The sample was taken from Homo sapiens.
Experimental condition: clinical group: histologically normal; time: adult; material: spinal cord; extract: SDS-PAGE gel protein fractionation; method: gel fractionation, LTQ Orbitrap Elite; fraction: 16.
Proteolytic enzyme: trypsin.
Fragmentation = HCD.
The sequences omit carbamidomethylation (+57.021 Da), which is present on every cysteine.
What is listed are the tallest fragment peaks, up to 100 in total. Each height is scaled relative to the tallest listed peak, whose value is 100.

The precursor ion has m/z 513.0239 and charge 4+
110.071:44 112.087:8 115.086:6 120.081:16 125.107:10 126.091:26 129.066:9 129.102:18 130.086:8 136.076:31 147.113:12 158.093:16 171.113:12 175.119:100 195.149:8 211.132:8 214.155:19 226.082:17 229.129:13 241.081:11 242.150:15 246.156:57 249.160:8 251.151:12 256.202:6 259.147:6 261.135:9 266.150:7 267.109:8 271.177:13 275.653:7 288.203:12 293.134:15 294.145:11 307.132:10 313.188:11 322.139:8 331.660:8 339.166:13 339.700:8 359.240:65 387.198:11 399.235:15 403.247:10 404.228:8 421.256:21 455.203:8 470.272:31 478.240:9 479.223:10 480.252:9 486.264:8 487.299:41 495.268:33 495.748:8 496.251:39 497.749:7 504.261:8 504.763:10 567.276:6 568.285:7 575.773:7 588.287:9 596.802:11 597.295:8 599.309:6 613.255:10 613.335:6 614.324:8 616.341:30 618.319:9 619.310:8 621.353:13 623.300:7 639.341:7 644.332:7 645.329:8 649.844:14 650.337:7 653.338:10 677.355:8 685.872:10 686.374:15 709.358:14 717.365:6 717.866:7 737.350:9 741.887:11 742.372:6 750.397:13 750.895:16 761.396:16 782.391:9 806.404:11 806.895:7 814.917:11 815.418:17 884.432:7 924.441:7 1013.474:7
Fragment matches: y1 +R at 175.119 | y2 +A at 246.156 | y3 +L at 359.240 | y4 +Q at 487.299 | y5 +E at 616.341 | y10(2+) at 621.353 | y11(2+) +E at 685.872 | y12(2+) +E at 750.397 | y13(2+) +E at 814.917 | b1 +[Acetyl]-K at 171.113 | b3 +IH at 421.256 | b3(2+) at 211.132 | b4(2+) +E at 275.653 | b9(2+) at 596.802 | b10(2+) +L at 653.338 | y1-NH3 at 158.093 | y2-NH3 at 229.129 | y4-NH3 at 470.272 | y5-NH3 at 599.309 | y11-NH3(2+) at 677.355 | y12-NH3(2+) at 741.887 | y13-NH3(2+) at 806.404 | b3-H2O at 403.247 | b3-NH3 at 404.228 | b5-NH3(2+) at 331.660 | b9-NH3(2+) at 588.287 | a2 at 256.202 | internal-LQ-CO at 214.155 | internal-LQ at 242.150 | internal-IH at 251.151 | internal-HE at 267.109 | internal-QLA at 313.188 | internal-REL at 399.235 | imm. H at 110.071 | imm. R-NH3 at 112.087 | y11(2+) iso1 at 686.374 | y12(2+) iso1 at 750.895 | y13(2+) iso1 at 815.418
Sequence: [Acetyl]-KIHEEEVRELQEQLAR, probability 0.99
Chemical formula: C87H145N27O30
Monoisotopic mass: 2048.0651 Da
Mass error: +0.7 ppm
Share of listed intensity explained: 52%
Cleavages seen: 12 of 15
Protein: Glial fibrillary acidic protein (GFAP, P14136)
Protein positions: 202-217
Measured neutral mass: 2048.066 Da
Stretches of unproven order: I2-H3, V7-E9